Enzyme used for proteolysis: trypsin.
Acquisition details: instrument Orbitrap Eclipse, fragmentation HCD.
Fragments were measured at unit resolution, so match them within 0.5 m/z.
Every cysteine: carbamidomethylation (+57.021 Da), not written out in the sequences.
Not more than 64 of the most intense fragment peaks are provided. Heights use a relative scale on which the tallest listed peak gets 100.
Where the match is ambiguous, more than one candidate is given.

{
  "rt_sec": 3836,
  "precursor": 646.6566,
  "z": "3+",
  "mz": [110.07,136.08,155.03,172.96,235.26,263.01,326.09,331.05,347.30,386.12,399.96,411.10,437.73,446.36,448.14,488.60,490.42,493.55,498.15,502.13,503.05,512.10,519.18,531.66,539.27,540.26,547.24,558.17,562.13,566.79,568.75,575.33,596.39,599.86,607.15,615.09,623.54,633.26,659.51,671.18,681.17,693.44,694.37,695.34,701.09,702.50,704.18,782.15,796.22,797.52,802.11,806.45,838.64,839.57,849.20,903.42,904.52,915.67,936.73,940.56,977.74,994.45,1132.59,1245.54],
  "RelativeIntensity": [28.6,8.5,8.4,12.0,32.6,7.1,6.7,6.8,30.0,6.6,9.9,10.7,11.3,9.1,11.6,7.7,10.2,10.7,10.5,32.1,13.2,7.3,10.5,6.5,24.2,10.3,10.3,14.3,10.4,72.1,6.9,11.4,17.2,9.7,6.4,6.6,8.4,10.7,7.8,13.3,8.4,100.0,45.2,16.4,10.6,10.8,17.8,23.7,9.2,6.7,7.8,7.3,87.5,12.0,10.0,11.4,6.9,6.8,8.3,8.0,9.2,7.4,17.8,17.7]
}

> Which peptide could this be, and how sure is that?
HWNHPDSEELPGPPVVK
Estimated probability: 99%

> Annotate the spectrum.
110.07 [imm H], 347.30 [y7²⁺], 437.73 [b7²⁺], 502.13 [b8²⁺], 539.27 [y5], 540.26 [y5 iso1], 547.24 [a4], 566.79 [b9²⁺], 575.33 [b4], 596.39 [y6], 623.54 [b10²⁺], 693.44 [y7], 694.37 [y7 iso1], 797.52 [b14²⁺], 806.45 [y8], 1132.59 [b9], 1245.54 [b10]

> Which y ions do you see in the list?
y5, y6, y7 and y8.

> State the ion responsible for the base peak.
Identity of m/z 693.44: y7 - the last 7 residues (PGPPVVK), charge 1+.